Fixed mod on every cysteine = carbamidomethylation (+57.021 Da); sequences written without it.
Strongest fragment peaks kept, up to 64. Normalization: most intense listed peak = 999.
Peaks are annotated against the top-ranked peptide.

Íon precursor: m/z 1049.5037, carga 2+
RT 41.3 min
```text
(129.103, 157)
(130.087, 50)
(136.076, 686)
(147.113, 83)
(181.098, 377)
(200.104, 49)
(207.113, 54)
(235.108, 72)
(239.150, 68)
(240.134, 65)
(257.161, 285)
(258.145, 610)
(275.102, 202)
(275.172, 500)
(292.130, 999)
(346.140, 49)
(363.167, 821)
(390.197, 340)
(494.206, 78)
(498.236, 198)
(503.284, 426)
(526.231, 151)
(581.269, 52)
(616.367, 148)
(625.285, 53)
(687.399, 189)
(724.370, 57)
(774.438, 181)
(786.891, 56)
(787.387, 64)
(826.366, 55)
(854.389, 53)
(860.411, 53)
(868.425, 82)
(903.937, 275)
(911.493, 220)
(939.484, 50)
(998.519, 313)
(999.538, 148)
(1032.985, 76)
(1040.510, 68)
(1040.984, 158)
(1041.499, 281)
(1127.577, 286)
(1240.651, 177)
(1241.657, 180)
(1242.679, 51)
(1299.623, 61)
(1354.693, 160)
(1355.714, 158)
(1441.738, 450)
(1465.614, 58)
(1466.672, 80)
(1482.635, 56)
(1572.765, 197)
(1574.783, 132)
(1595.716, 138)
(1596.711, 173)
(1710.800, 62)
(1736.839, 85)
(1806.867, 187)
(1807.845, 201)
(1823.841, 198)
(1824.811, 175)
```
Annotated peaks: y1+ +K (147.113), y2+ +Q (275.172), y3+ +D (390.197), y4+ +L (503.284), y5+ +I (616.367), y6+ +A (687.399), y7+ +S (774.438), y8+ +H (911.493), y9+ +S (998.519), y10+ +E (1127.577), y11+ +L (1240.651), y12+ +N (1354.693), y13+ +S (1441.738), y14+ +M (1572.765), y14++ (786.891), y15++ +Y (868.425), y16+ +A (1806.867), y16++ (903.937), b2+ +YQ (292.130), b3+ +A (363.167), b4+ +Y (526.231), b13+ (1482.635), b14+ +I (1595.716), b16+ +LD (1823.841), y1-H2O+ (129.103), y1-NH3+ (130.087), y2-H2O+ (257.161), y2-NH3+ (258.145), b2-NH3+ (275.102), b3-NH3+ (346.140), b13-NH3+ (1465.614), a4+ (498.236), p-H2O++ (1040.510), p-NH3++ (1040.984), int(QA) (200.104), int(AY-CO) (207.113), int(AY) (235.108), int(QAYM) (494.206), imm Y (136.076), y14++ M+1 (787.387), y11+ M+1 (1241.657), b14+ M+1 (1596.711)
Candidate: YQAYMSNLESHSAILDQK
Confidence: 99%
Molecular formula: C91H140N24O31S; Precursor error: +4.4 ppm; Taxon: Homo sapiens; Precursor neutral mass: 2096.993 Da

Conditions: The sample comes from Homo sapiens. Proteins were digested with trypsin. Fragmentation = HCD.